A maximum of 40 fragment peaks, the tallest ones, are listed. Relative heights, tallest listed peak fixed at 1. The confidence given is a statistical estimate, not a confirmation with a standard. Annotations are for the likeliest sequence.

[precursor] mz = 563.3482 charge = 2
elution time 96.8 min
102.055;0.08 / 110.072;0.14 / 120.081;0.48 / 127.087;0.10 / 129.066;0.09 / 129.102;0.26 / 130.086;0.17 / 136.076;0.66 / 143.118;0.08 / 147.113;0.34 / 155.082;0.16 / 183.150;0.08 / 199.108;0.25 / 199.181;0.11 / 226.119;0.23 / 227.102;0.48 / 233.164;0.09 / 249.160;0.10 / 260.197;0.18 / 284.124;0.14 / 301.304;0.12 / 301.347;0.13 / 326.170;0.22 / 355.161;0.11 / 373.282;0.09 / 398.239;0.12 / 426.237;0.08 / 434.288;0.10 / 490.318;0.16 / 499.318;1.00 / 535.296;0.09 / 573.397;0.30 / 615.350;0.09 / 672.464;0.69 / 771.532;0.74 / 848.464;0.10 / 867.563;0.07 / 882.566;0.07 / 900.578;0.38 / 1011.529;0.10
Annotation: imm. E 102.055 | int. GP-28 127.087 | b2 129.066 | y1-18 129.102 | y1-17 130.086 | y1 147.113 | int. GP 155.082 | int. PE-28 199.108 | b3 226.119 | int. PE 227.102 | y2 260.197 | int. GPE 284.124 | int. PEV 326.170 | b4 355.161 | y3 373.282 | y9-18^2 490.318 | y9^2 499.318 | y5 573.397 | y6 672.464 | y7 771.532 | y8-18 882.566 | y8 900.578
Likeliest peptide: AGPEVVSLLLK
Chance of being right: 99%
Alternative assignments: -
Molecular formula: C52H92N12O15 | Calculated mass: 1124.6805 Da | Error: +1.2 ppm | Explained intensity: 70% | Backbone bonds with an ion: 8 of 10 | Species: Mus musculus | Residues the ladder does not order: A1-G2, S7-L8

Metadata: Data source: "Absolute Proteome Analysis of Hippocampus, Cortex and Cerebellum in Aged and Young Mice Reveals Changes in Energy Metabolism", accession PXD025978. The specimen is from Mus musculus. The peptides come from proteins digested with trypsin. For these measurements the instrument was Q Exactive HF and fragmentation was done by HCD.